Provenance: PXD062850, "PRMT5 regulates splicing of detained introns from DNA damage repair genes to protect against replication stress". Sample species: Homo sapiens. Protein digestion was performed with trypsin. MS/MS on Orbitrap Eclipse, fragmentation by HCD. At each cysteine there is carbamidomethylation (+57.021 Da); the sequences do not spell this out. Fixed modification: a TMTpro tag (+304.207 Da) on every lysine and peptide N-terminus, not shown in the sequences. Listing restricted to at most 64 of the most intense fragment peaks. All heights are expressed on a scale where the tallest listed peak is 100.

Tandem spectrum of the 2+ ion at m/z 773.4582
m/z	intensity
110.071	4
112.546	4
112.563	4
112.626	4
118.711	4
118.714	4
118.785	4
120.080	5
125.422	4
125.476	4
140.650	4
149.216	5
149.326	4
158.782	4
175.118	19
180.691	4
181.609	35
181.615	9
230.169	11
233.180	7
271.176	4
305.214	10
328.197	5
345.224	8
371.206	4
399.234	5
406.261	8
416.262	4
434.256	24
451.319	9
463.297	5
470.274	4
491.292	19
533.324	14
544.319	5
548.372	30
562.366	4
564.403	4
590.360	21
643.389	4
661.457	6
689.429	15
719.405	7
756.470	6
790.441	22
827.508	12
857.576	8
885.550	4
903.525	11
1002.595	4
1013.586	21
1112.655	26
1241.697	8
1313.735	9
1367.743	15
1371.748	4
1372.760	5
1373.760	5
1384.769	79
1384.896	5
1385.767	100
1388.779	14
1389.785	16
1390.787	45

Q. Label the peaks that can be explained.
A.
1112.655	y10
434.256	b1
790.441	b4
1013.586	y9
175.118	y1
533.324	b2
827.508	y8
903.525	b5
305.214	tag ion
345.224	y3
406.261	a1
719.405	b3
756.470	y7
544.319	y5
328.197	y3-17
399.234	y4-17
416.262	y4
1002.595	b6
643.389	y6
470.274	int VWAL
371.206	int WAL
271.176	y2-17

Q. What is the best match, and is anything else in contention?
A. EVWALVQAGIR (firm)

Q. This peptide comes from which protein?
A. Fatty acid synthase (FASN, P49327), residues 1809 to 1819.

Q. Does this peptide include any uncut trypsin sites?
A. Missed sites: 0.

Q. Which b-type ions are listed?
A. b1, b2, b3, b4, b5 and b6.

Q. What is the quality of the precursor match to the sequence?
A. The calculated m/z equals 773.4573; accordingly, the error equals +1.2 ppm.